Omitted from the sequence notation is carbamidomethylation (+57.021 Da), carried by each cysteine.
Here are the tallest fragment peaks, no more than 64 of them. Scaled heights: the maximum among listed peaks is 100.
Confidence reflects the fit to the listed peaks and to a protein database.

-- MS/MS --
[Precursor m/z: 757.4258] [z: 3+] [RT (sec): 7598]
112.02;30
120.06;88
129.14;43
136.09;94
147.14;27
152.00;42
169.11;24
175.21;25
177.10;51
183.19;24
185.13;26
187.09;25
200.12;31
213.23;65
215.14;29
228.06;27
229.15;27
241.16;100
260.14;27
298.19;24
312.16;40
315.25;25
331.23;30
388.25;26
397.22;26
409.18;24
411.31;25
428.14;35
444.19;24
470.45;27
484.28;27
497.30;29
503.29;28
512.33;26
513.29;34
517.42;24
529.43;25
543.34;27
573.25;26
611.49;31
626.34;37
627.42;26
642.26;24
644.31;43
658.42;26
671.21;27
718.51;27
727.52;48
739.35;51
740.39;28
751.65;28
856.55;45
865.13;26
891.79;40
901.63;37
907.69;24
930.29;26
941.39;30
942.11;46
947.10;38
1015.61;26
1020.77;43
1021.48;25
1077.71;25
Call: SPLTFYLLYRVTSLLDGRR (probable)
PTMs: none; Theoretical neutral mass: 2269.2583 Da; Mass error: -1.2 ppm; Explained intensity: 19%; Backbone bonds with an ion: 6 of 18; Residues whose order the peaks leave open: S1-P2, T4-L15
Identified fragments:
y1 175.21
y2 331.23
y3 388.25
y4 503.29
b2 185.13
b3 298.19
b16++ 942.11
precursor-H2O+++ 751.65
imm. F 120.06
imm. Y 136.09

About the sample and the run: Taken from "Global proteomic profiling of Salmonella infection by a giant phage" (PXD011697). Organism of origin: Salmonella phage SPN3US. Experimental condition: material: cells; medium: M9CA medium with glucose. The sample was digested using trypsin. Acquisition was done on Orbitrap Fusion Lumos. Fragment tolerance: 0.5 m/z.